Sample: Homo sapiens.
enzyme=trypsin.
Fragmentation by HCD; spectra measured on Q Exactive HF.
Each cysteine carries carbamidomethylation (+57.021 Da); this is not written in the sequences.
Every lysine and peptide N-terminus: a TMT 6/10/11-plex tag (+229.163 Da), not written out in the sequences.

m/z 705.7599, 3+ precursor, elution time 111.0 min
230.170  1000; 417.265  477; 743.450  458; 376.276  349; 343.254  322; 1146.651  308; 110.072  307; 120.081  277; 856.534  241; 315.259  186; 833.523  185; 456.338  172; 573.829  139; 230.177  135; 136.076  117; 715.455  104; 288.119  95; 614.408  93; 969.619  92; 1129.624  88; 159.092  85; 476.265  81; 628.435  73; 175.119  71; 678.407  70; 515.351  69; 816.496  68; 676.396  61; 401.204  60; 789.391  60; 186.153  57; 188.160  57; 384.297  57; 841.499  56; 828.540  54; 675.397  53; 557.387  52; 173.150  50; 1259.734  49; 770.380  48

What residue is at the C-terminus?
Residue: lysine (K).

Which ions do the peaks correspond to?
whole tag 230.170, TGE internal 288.119, a(1) 315.259, b(1) 343.254, y(1) 376.276, LTGE internal 401.204, y(5)++ 417.265, b(2) 456.338, y(2)-NH3 515.351, b(3) 557.387, y(8)++ 573.829, b(4) 614.408, y(3)-NH3 628.435, a(5) 715.455, b(5) 743.450, y(5)-NH3 816.496, a(6) 828.540, y(5) 833.523, b(6) 856.534, b(7) 969.619, y(8)-NH3 1129.624, y(8) 1146.651, y(9) 1259.734

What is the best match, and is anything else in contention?
LLTGELLPTDGMIRK
Confidence: 0.99

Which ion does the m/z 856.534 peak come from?
The ion at m/z 856.534 is b(6), corresponding to the first 6 residues (LLTGEL), charge 1+.